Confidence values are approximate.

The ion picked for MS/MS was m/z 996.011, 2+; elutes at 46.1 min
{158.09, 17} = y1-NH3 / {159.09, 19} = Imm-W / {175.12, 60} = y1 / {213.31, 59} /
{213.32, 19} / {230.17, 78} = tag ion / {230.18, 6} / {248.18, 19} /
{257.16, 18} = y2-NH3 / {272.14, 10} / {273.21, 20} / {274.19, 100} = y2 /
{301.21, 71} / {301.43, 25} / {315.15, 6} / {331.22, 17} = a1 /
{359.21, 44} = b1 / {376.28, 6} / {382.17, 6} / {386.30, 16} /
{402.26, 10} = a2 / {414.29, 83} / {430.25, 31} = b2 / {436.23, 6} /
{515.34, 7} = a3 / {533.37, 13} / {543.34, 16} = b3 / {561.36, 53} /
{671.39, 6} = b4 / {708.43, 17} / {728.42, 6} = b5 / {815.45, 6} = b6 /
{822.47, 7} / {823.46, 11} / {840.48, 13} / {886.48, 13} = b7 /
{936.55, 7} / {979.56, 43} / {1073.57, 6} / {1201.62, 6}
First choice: [+229.1629]-EALQGSAWQVSSEDVR (confident)
Monoisotopic mass: 1989.9959 Da | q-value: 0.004 | Precursor neutral mass: 1990.007 Da | Order not shown by the fragments: W8-D14

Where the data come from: The biological material was derived from Mus musculus. Sample conditions: run type: fraction series; material: hippocampus; time: 12 months of age; extract: RIPA-insoluble fraction (8 M urea, 2% SDS); tmt mix: wild type and N40K transgenic; fraction: 36. Digested with trypsin. MS instrument: Q Exactive HF | fragmentation: HCD.